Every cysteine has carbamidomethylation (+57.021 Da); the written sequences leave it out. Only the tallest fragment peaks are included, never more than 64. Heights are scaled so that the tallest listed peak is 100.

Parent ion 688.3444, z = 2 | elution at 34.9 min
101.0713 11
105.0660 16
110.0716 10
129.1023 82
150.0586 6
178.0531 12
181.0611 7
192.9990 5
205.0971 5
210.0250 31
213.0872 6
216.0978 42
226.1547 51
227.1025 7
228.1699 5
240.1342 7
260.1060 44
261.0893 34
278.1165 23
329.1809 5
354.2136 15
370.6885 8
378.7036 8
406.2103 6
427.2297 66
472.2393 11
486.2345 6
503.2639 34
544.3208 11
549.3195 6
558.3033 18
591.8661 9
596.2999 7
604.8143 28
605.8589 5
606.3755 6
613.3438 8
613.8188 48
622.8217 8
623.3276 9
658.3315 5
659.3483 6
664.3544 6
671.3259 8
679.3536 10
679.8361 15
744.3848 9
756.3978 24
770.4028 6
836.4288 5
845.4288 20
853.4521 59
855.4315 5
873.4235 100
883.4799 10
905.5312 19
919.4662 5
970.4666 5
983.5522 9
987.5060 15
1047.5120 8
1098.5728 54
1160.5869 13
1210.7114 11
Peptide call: SQLQRMEPKQM (prob. 99%)
Modified residues: none; Monoisotopic mass: 1374.6748 Da; Precursor error: -0.4 ppm; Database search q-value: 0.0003; Source protein: Acyl-coenzyme A thioesterase 8 (ACOT8, O14734); Protein's organism: Homo sapiens; Observed mass: 1374.674 Da; Termini: one end was not made by the enzyme; Residues whose order the peaks leave open: S1-Q2, Q4-R5
Assignments:
101.0713 11 imm Q
105.0660 16 unassigned
110.0716 10 unassigned
129.1023 82 unassigned
150.0586 6 y1
178.0531 12 unassigned
181.0611 7 unassigned
192.9990 5 unassigned
205.0971 5 unassigned
210.0250 31 unassigned
213.0872 6 unassigned
216.0978 42 b2
226.1547 51 unassigned
227.1025 7 unassigned
228.1699 5 unassigned
240.1342 7 unassigned
260.1060 44 y2-H2O
261.0893 34 y2-NH3
278.1165 23 y2
329.1809 5 b3
354.2136 15 int PKQ
370.6885 8 unassigned
378.7036 8 unassigned
406.2103 6 y3
427.2297 66 unassigned
472.2393 11 unassigned
486.2345 6 y4-NH3
503.2639 34 y4
544.3208 11 unassigned
549.3195 6 unassigned
558.3033 18 unassigned
591.8661 9 unassigned
596.2999 7 unassigned
604.8143 28 b10-H2O^2
605.8589 5 unassigned
606.3755 6 unassigned
613.3438 8 b5
613.8188 48 b10^2
622.8217 8 unassigned
623.3276 9 unassigned
658.3315 5 unassigned
659.3483 6 unassigned
664.3544 6 unassigned
671.3259 8 unassigned
679.3536 10 unassigned
679.8361 15 prec-NH3^2
744.3848 9 b6
756.3978 24 unassigned
770.4028 6 unassigned
836.4288 5 unassigned
845.4288 20 a7
853.4521 59 unassigned
855.4315 5 unassigned
873.4235 100 b7
883.4799 10 unassigned
905.5312 19 unassigned
919.4662 5 unassigned
970.4666 5 b8
983.5522 9 unassigned
987.5060 15 unassigned
1047.5120 8 y8
1098.5728 54 b9
1160.5869 13 y9
1210.7114 11 unassigned

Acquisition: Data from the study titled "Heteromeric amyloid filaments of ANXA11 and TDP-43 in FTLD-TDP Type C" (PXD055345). The sample originates from Homo sapiens. Experimental condition: material: prefrontal cortex, sarkosyl-insoluble filament extract; clinical group: FTLD-TDP type C; extract: sarkosyl-insoluble, chymotrypsin digest; fraction: 2. Peptides were generated by digestion with chymotrypsin. Recorded with HCD fragmentation (instrument: Q Exactive Plus).